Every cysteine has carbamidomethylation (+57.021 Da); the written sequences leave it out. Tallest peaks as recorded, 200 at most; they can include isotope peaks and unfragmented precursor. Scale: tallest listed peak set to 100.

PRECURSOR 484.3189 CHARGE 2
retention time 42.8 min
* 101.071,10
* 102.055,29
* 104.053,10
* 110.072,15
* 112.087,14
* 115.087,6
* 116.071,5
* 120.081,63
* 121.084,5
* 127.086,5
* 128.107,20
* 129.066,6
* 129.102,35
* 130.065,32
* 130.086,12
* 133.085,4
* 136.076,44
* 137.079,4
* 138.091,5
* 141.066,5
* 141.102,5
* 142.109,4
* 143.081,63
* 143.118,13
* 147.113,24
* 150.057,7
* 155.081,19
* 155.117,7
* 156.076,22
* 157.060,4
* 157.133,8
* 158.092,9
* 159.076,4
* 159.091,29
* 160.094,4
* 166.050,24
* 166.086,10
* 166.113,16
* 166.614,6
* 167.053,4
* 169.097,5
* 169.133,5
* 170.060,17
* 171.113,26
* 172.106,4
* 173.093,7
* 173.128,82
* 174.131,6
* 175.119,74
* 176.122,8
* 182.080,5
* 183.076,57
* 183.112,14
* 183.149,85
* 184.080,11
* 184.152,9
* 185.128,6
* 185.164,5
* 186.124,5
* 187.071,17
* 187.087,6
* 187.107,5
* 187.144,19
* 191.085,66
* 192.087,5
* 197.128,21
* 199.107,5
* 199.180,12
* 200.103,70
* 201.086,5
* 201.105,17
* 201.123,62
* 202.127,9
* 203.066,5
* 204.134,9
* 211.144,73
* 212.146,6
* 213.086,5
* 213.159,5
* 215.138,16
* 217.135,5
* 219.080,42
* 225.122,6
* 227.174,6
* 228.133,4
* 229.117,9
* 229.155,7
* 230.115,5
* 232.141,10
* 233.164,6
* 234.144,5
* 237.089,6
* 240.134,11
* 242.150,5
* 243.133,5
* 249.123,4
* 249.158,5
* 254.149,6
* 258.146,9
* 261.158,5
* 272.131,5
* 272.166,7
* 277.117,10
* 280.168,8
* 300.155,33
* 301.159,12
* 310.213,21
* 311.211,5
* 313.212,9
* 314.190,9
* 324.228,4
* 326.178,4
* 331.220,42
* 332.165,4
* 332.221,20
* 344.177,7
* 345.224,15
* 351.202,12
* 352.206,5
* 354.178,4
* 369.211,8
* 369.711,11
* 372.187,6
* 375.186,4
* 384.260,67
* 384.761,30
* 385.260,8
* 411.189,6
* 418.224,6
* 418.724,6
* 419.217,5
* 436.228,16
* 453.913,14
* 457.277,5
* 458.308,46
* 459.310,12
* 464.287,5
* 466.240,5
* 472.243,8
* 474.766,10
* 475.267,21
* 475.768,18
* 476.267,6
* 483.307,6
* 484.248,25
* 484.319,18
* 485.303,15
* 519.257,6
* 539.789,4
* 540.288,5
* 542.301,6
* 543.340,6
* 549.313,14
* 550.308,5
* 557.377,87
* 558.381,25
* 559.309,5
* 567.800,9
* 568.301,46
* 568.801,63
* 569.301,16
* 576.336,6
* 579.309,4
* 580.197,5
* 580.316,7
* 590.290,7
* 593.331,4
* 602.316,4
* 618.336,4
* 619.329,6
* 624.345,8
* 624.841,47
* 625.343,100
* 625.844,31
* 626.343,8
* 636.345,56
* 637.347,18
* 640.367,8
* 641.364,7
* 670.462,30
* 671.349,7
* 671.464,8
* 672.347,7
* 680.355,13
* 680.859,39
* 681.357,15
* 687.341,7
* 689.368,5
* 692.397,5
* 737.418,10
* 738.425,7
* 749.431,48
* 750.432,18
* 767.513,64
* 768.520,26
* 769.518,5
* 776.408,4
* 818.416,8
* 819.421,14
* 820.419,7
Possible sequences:
  VTPLVILGR 0.99
Bond coverage: 7 of 8
Precursor neutral mass: 966.623 Da
Labelled peaks: 175.119 -> y1, 232.141 -> y2, 345.224 -> y3, 458.308 -> y4, 557.377 -> y5, 670.462 -> y6, 767.513 -> y7, 384.260 -> y7 2+, 201.123 -> b2, 158.092 -> y1-NH3, 183.112 -> b2-H2O, 280.168 -> b3-H2O, 173.128 -> a2, 484.319 -> precursor 2+, 310.213 -> internal PLV, 112.087 -> imm. R-NH3, 174.131 -> a2 iso1, 176.122 -> y1 iso1, 202.127 -> b2 iso1, 384.761 -> y7 2+ iso1, 385.260 -> y7 2+ iso2, 459.310 -> y4 iso1, 558.381 -> y5 iso1, 671.464 -> y6 iso1, 768.520 -> y7 iso1, 769.518 -> y7 iso2

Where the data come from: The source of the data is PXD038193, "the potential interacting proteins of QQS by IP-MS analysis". Taxonomy: Arabidopsis thaliana. The sample: material: anthers; time: flower stage 12-15; genotype: QQS overexpression (35S:QQS-Flag); extract: anti-FLAG immunoprecipitation. The digest was prepared with trypsin. Instrument and fragmentation method: LTQ, HCD.